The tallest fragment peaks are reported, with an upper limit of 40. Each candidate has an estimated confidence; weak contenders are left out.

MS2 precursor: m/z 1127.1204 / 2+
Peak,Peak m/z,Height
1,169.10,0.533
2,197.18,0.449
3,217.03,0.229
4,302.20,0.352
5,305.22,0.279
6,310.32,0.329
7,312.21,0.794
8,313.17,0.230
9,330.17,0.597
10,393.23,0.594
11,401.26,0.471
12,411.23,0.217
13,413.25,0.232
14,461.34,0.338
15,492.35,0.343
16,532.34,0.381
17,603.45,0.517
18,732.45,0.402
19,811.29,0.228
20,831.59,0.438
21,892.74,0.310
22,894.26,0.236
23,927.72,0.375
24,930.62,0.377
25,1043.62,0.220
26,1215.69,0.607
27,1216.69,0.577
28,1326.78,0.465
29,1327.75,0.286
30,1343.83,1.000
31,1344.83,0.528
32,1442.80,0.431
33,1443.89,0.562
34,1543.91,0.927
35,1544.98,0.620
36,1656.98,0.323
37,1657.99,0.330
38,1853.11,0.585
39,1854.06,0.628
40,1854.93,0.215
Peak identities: y3 (305.22), y5 (461.34), y6 (532.34), y7 (603.45), y8 (732.45), y9 (831.59), y10 (930.62), y11 (1043.62), y13 (1215.69), y14 (1343.83), y15 (1442.80), y16 (1543.91), y17 (1656.98), y19 (1853.11), b2 (217.03), b3 (330.17), b4 (401.26), y14-NH3 (1326.78), b3-H2O (312.21), a3 (302.20), y13 iso1 (1216.69), y14-NH3 iso1 (1327.75), y14 iso1 (1344.83), y16 iso1 (1544.98), y17 iso1 (1657.99), y19 iso1 (1854.06)
Proposed peptides:
* DTIAPVLTVQGDIVVEAAGVGTK - 99%
PTMs: none; Molecular formula: C99H169N25O34; Precursor error: -0.1 ppm; Share of listed intensity explained: 72%; Bond coverage: 16 of 22; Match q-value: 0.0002; From protein: Type 3a cellulose-binding domain protein (Ccel_1491, B8I218); Location: 537-559; Residues whose order the peaks leave open: D1-T2, P5-V6, G11-D12, G19-V20, G21-K23

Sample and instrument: Sample details: organism: Ruminiclostridium cellulolyticum + Desulfovibrio vulgaris + Methanospirillum hungatei + Methanosaeta concilii; strain: H10 + Hildenborough + JF-1 + GP6; material: cells (quad-culture cell pellet); medium: modified VM medium with 10 g/L cellulose. The sample was digested using trypsin. Fragmentation was carried out by HCD, with LTQ Orbitrap Elite as the instrument. The fragment scans are low resolution (about ±0.5 m/z).